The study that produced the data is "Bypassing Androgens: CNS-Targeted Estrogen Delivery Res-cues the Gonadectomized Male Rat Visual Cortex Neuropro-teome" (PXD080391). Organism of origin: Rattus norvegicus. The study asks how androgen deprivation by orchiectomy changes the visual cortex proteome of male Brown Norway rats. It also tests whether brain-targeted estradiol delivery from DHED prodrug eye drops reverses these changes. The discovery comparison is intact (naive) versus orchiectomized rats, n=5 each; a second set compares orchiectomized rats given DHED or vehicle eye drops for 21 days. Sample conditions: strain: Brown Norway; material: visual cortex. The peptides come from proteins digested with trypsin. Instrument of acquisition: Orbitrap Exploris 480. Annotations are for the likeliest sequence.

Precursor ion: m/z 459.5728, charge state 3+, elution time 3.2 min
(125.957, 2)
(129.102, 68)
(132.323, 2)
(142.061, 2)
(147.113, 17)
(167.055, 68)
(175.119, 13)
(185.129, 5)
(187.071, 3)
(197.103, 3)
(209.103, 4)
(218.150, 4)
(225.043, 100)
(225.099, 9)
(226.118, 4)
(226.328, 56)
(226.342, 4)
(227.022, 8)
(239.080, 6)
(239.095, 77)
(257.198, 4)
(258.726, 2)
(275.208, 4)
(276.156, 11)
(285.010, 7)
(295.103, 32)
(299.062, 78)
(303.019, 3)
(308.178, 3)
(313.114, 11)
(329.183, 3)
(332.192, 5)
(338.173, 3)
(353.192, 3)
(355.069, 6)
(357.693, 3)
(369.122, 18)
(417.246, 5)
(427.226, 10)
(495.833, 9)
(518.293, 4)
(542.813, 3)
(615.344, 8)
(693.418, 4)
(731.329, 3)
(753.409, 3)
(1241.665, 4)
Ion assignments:
129.102: y1-H2O
147.113: y1
218.150: y2
308.178: y7^2+
329.183: y4-NH3
338.173: b6^2+
353.192: b3
417.246: y5
518.293: y6
615.344: y7
Best match: KSHHANSPTAGAAK 90%
Mods: none; Chemical formula: C57H93N21O19; Monoisotopic mass: 1375.6957 Da; Precursor error: +0.7 ppm; Cleavages seen: 7 of 13; Order not fixed by the main ion series: K1-H3, H4-N6, A10-A12